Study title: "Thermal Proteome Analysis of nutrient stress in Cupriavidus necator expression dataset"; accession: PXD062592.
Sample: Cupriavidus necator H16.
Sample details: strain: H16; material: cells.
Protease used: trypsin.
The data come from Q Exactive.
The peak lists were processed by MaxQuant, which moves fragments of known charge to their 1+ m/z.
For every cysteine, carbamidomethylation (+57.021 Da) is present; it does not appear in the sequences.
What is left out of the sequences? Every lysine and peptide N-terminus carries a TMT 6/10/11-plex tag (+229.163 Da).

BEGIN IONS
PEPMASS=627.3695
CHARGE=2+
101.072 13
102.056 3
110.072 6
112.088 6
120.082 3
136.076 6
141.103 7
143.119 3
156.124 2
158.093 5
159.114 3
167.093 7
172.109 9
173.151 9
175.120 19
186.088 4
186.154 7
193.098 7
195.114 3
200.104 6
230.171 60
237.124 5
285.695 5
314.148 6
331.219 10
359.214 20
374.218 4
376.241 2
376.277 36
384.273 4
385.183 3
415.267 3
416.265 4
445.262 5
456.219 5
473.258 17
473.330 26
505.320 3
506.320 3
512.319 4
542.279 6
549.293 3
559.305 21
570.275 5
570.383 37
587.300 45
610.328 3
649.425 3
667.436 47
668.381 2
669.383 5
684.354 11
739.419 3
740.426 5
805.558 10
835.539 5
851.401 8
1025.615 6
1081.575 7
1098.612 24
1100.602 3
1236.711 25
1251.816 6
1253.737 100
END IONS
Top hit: ENNPPPK - 99%
PTMs: only the fixed ones
Formula: C50[13C]8H94N12[15N]2O16
Monoisotopic mass: 1252.7181 Da
Precursor mass error: +5.0 ppm
Share of listed intensity explained: 60%
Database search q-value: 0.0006
From protein: ClpXP protease specificity-enhancing factor (sspB, Q0K6A9)
Protein positions: 116-122
Fragment ions: 1253.737 precursor | 230.171 intact tag | 667.436 y4 | 587.300 b3 | 570.383 y3 | 376.277 y1 | 473.330 y2 | 559.305 a3 | 359.214 b1 | 473.258 b2 | 684.354 b4 | 331.219 a1 | 445.262 a2 | 570.275 b3-NH3 | 102.056 Imm-E | 649.425 y4-H2O